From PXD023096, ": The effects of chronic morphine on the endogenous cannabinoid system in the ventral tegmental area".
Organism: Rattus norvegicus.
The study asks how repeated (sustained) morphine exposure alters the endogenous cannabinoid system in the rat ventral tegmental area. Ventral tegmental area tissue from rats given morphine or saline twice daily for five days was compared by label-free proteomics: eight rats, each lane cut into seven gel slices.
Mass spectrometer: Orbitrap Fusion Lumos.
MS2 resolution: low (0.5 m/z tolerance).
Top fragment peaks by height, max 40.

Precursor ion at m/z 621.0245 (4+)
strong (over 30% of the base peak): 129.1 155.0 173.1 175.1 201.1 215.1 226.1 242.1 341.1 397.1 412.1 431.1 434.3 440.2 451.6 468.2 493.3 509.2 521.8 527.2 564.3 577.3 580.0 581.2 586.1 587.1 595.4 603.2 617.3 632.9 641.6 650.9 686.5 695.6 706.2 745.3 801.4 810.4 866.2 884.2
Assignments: no ion series assigned
Sequence: no reliable match
Neutral mass: 2480.069 Da